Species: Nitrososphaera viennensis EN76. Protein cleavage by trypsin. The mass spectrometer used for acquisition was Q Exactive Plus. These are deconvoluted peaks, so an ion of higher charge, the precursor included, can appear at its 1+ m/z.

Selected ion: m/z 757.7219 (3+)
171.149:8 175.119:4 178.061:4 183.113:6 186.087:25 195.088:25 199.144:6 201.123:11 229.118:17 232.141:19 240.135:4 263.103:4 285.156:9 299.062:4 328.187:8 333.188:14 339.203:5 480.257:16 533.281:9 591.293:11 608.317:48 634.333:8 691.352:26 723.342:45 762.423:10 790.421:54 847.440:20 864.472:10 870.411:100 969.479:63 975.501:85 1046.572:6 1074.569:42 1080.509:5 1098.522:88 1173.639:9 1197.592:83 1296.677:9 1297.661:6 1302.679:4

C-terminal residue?
R = arginine.

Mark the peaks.
175.119 is y1 +R; 232.141 is y2 +G; 333.188 is y3 +T; 480.257 is y4 +F; 608.317 is y5 +Q; 723.342 is y6 +D; 870.411 is y7 +F; 969.479 is y8 +V; 1098.522 is y9 +E; 1197.592 is y10 +V; 195.088 is b2 +GH; 533.281 is b6; 634.333 is b7 +T; 691.352 is b8 +G; 790.421 is b9 +V; 847.440 is b10 +G; 975.501 is b11 +Q; 1074.569 is b12 +V; 1173.639 is b13 +V; 1302.679 is b14 +E; 591.293 is y5-NH3; 1080.509 is y9-H2O; 762.423 is a9; 1046.572 is a12; 171.149 is int. VV-CO; 186.087 is int. GQ; 199.144 is int. VV; 201.123 is int. VE-CO; 229.118 is int. VE; 263.103 is int. FD; 285.156 is int. VGQ; 328.187 is int. VVE; 339.203 is int. PIGA

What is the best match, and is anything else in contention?
1) GHPIGATGVGQVVEVFDQFTGR (almost certain, 99%)

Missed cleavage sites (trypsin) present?
No missed cleavages.